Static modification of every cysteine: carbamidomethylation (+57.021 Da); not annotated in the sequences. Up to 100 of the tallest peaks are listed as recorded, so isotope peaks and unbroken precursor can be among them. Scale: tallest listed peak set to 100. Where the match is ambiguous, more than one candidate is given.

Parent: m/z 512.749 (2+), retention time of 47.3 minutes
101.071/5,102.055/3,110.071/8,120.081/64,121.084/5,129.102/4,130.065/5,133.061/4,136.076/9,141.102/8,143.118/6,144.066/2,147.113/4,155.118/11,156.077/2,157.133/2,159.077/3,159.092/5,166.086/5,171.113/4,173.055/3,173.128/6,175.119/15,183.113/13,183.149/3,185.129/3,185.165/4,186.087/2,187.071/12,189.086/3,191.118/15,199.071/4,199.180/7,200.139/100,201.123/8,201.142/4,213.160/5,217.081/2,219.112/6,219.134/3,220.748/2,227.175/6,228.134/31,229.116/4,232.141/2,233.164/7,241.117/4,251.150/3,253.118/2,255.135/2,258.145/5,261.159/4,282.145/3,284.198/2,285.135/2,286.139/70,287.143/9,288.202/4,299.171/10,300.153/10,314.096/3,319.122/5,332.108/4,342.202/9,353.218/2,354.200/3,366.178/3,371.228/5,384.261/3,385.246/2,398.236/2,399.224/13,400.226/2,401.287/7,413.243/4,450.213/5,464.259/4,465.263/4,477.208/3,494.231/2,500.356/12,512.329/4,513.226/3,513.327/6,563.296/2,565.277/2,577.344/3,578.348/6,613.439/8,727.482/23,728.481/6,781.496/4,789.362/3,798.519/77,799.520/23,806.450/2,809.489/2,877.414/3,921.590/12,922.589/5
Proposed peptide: FAQDLHFF
Confidence in the match: 0.85
Mods: none
Formula: C51H65N11O12
Share of listed intensity explained: 14%
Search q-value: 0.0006
Termini: one end was not made by the enzyme
Peak labels:
101.071,immonium Q
110.071,immonium H
120.081,immonium F
121.084,immonium F+i
166.086,y1
191.118,a2
219.112,b2
450.213,y3
563.296,y4
789.362,y6-NH3
877.414,y7

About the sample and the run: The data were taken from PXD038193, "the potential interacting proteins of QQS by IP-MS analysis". Material from Arabidopsis thaliana was analysed. Recorded for this sample: material: anthers; time: flower stage 12-15; genotype: wild type; extract: anti-FLAG immunoprecipitation. The proteins were cleaved with trypsin. Precursors were fragmented using HCD; instrument: LTQ.